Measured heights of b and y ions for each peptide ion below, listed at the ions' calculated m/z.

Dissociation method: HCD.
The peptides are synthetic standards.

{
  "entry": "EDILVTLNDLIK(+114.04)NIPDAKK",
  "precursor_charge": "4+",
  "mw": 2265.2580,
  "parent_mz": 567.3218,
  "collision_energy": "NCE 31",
  "ions": {"147.113": [11, "y1"], "245.077": [12, "b2"], "279.666": [14, "y5^2"], "346.245": [16, "y3"], "358.161": [19, "b3"], "461.272": [16, "y4"], "471.245": [16, "b4"], "514.298": [9, "y8^2"], "558.325": [100, "y5"], "566.325": [17, "y14^3"], "570.313": [20, "b5"], "570.840": [22, "y9^2"], "627.382": [19, "y10^2"], "684.896": [32, "y11^2"], "741.917": [86, "y12^2"], "785.452": [18, "y7"], "798.459": [41, "y13^2"], "848.983": [61, "y14^2"], "898.517": [19, "y15^2"], "1027.589": [16, "y8"], "1140.674": [7, "y9"]}
}

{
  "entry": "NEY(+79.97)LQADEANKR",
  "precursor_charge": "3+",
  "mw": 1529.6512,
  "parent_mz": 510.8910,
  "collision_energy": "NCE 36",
  "ions": {"175.119": [49, "y1"], "209.132": [2, "y3^2"], "244.093": [24, "b2"], "244.651": [8, "y4^2"], "303.214": [14, "y2"], "309.172": [18, "y5^2"], "366.685": [24, "y6^2"], "402.204": [50, "y7^2"], "417.257": [33, "y3"], "466.233": [18, "y8^2"], "487.122": [40, "b3"], "488.294": [70, "y4"], "522.775": [18, "y9^2"], "600.207": [15, "b4"], "617.337": [75, "y5"], "644.290": [8, "y10^2"], "732.363": [83, "y6"], "803.401": [100, "y7"], "931.459": [26, "y8"], "1044.543": [2, "y9"]}
}

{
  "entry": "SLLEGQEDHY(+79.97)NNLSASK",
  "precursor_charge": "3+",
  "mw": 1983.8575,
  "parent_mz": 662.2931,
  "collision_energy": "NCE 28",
  "ions": {"147.113": [4, "y1"], "201.123": [46, "b2"], "234.145": [11, "y2"], "305.182": [7, "y3"], "314.207": [9, "b3"], "392.214": [11, "y4"], "443.250": [2, "b4"], "505.298": [2, "y5"], "557.240": [4, "y9^2"], "614.753": [3, "y10^2"], "619.341": [1, "y6"], "679.275": [4, "y11^2"], "733.384": [1, "y7"], "771.815": [66, "y13^2"], "836.336": [37, "y14^2"], "892.878": [100, "y15^2"], "949.420": [1, "y16^2"], "976.414": [3, "y8"], "1113.472": [2, "y9"], "1228.499": [3, "y10"], "1357.542": [1, "y11"]}
}

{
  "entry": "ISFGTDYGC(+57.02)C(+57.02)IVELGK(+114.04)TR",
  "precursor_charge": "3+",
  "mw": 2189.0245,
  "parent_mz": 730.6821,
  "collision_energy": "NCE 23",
  "ions": {"175.119": [9, "y1"], "201.123": [31, "b2"], "276.167": [6, "y2"], "288.167": [2, "y4^2"], "344.709": [6, "y5^2"], "405.213": [5, "b4"], "458.764": [8, "y7^2"], "506.261": [4, "b5"], "518.305": [11, "y3"], "575.326": [68, "y4"], "595.322": [5, "y9^2"], "621.288": [4, "b6"], "675.337": [5, "y10^2"], "688.410": [34, "y5"], "703.848": [18, "y11^2"], "784.351": [8, "b7"], "785.379": [21, "y12^2"], "817.453": [58, "y6"], "842.893": [23, "y13^2"], "893.417": [21, "y14^2"], "916.521": [42, "y7"], "921.927": [67, "y15^2"], "995.461": [100, "y16^2"], "1029.605": [8, "y8"], "1038.978": [69, "y17^2"], "1161.434": [17, "b10"], "1274.518": [15, "b11"], "1502.629": [8, "b13"]}
}

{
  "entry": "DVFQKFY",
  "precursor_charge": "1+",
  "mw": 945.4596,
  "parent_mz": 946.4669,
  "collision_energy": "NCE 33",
  "ions": {"215.103": [100, "b2"], "329.150": [17, "y2"], "362.171": [67, "b3"], "457.245": [67, "y3"], "490.230": [19, "b4"], "585.303": [6, "y4"], "618.325": [12, "b5"], "765.393": [77, "b6"]}
}

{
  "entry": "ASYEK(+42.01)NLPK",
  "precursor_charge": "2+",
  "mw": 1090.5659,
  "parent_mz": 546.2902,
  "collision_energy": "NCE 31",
  "ions": {"147.113": [13, "y1"], "159.076": [23, "b2"], "244.166": [94, "y2"], "322.140": [2, "b3"], "357.250": [13, "y3"], "385.724": [3, "y6^2"], "451.182": [3, "b4"], "467.256": [49, "y7^2"], "471.293": [22, "y4"], "510.772": [7, "y8^2"], "621.288": [2, "b5"], "641.398": [71, "y5"], "735.331": [2, "b6"], "770.441": [100, "y6"], "848.415": [5, "b7"], "933.504": [55, "y7"], "1020.536": [10, "y8"]}
}

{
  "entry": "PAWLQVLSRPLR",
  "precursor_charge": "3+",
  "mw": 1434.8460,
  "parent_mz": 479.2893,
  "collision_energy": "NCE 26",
  "ions": {"169.097": [16, "b2"], "175.119": [1, "y1"], "355.176": [5, "b3"], "420.774": [3, "y7^2"], "468.261": [2, "b4"], "484.804": [13, "y8^2"], "541.346": [27, "y9^2"], "634.385": [100, "y10^2"], "669.904": [65, "y11^2"]}
}

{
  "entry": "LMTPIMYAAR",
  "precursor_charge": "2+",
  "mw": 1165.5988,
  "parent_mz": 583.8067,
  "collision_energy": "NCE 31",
  "ions": {"175.119": [8, "y1"], "245.132": [38, "b2"], "246.156": [1, "y2"], "317.193": [5, "y3"], "346.180": [12, "b3"], "362.694": [1, "y6^2"], "411.221": [37, "y7^2"], "443.232": [2, "b4"], "461.744": [17, "y8^2"], "480.257": [17, "y4"], "611.297": [49, "y5"], "724.381": [24, "y6"], "821.434": [100, "y7"], "922.482": [47, "y8"], "1053.522": [7, "y9"]}
}

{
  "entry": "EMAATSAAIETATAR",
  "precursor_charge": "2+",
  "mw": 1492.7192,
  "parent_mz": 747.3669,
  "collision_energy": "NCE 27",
  "ions": {"175.119": [4, "y1"], "246.156": [5, "y2"], "261.090": [27, "b2"], "332.127": [34, "b3"], "347.204": [9, "y3"], "403.165": [14, "b4"], "418.241": [11, "y4"], "504.212": [8, "b5"], "519.289": [22, "y5"], "591.244": [3, "b6"], "648.331": [57, "y6"], "662.281": [6, "b7"], "733.319": [6, "b8"], "761.415": [62, "y7"], "832.452": [92, "y8"], "846.403": [3, "b9"], "903.489": [63, "y9"], "990.521": [100, "y10"], "1091.569": [88, "y11"], "1162.606": [44, "y12"], "1233.643": [37, "y13"]}
}

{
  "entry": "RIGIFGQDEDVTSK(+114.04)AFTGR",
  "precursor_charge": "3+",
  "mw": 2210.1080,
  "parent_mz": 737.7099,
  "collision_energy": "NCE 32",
  "ions": {"175.119": [12, "y1"], "232.140": [10, "y2"], "270.192": [4, "b2"], "333.188": [20, "y3"], "397.219": [7, "y6^2"], "440.298": [31, "b4"], "440.735": [8, "y7^2"], "480.257": [35, "y4"], "491.259": [9, "y8^2"], "551.294": [77, "y5"], "566.275": [7, "b10^2"], "587.366": [34, "b5"], "644.388": [12, "b6"], "666.333": [4, "b12^2"], "772.446": [25, "b7"], "793.432": [33, "y6"], "880.464": [62, "y7"], "887.473": [35, "b8"], "981.511": [80, "y8"], "1016.516": [15, "b9"], "1080.580": [14, "y9"], "1131.543": [100, "b10"], "1195.607": [16, "y10"], "1230.611": [22, "b11"], "1324.649": [6, "y11"], "1331.659": [6, "b12"], "1418.691": [6, "b13"], "1439.676": [5, "y12"]}
}

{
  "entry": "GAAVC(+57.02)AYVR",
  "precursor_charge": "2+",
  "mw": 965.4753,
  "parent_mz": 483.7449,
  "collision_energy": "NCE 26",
  "ions": {"129.066": [10, "b2"], "175.119": [4, "y1"], "200.103": [34, "b3"], "274.187": [3, "y2"], "299.171": [8, "b4"], "334.663": [11, "y5^2"], "384.197": [12, "y6^2"], "419.716": [4, "y7^2"], "437.251": [9, "y3"], "459.202": [1, "b5"], "508.288": [24, "y4"], "668.318": [100, "y5"], "767.387": [24, "y6"], "838.424": [14, "y7"]}
}

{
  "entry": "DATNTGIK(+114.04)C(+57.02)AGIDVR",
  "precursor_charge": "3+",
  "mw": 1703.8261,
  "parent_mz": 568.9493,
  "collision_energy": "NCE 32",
  "ions": {"175.119": [12, "y1"], "187.071": [26, "b2"], "274.187": [100, "y2"], "288.119": [8, "b3"], "389.214": [22, "y3"], "395.697": [2, "y7^2"], "402.162": [1, "b4"], "458.230": [1, "b8^2"], "502.298": [8, "y4"], "503.210": [3, "b5"], "516.766": [22, "y8^2"], "559.320": [67, "y5"], "560.231": [2, "b6"], "573.308": [8, "y9^2"], "601.819": [8, "y10^2"], "630.357": [51, "y6"], "652.343": [13, "y11^2"], "673.315": [3, "b7"], "709.364": [3, "y12^2"], "759.888": [2, "y13^2"], "790.388": [56, "y7"], "915.453": [2, "b8"], "1032.526": [17, "y8"], "1145.609": [3, "y9"], "1202.631": [6, "y10"], "1303.679": [1, "y11"]}
}

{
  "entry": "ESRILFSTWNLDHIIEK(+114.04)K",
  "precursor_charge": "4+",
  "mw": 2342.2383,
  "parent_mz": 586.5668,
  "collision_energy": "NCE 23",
  "ions": {"300.179": [5, "b5^2"], "373.713": [9, "b6^2"], "389.251": [3, "y2"], "417.229": [6, "b7^2"], "470.589": [18, "y10^3"], "486.267": [4, "b4"], "498.777": [7, "y7^2"], "504.272": [20, "y11^3"], "518.293": [4, "y3"], "533.283": [12, "y12^3"], "555.319": [10, "y8^2"], "582.305": [60, "y13^3"], "599.351": [26, "b5"], "612.341": [69, "y9^2"], "617.814": [4, "b10^2"], "631.377": [4, "y4"], "705.380": [100, "y10^2"], "738.739": [5, "y17^3"], "746.420": [19, "b6"], "755.904": [53, "y11^2"], "799.420": [67, "y12^2"], "833.452": [10, "b7"], "872.954": [26, "y13^2"], "934.499": [17, "b8"]}
}